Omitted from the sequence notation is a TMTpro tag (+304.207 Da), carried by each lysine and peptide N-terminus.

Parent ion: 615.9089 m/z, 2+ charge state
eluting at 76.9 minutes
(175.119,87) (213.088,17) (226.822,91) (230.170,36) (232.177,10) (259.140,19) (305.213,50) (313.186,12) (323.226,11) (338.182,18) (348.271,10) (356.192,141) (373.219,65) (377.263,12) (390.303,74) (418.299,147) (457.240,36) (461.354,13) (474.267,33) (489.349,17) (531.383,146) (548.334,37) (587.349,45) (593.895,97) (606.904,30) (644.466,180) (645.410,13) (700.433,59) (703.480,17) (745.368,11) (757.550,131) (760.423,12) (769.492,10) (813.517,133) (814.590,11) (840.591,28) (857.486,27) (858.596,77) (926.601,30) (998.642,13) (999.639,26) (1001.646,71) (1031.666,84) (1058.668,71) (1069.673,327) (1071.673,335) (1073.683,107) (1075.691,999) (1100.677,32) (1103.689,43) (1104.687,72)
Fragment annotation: 175.119 [y1], 373.219 [y3], 474.267 [y4], 587.349 [y5], 700.433 [y6], 813.517 [y7], 418.299 [b1], 531.383 [b2], 644.466 [b3], 757.550 [b4], 858.596 [b5], 259.140 [y2-17], 356.192 [y3-17], 457.240 [y4-17], 840.591 [b5-18], 390.303 [a1], 606.904 [precursor-18^2], 305.213 [intact tag]
Interpretation: ILILTPTR (confident, 99%)
Elemental formula: C51[13C]7H104N12[15N]2O14
Mass error: +0.0 ppm
Share of listed intensity explained: 35%
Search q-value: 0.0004
Observed mass: 1229.803 Da
Order not shown by the fragments: P6-T7

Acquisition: Enzyme: trypsin. Spectra from Orbitrap Fusion Lumos.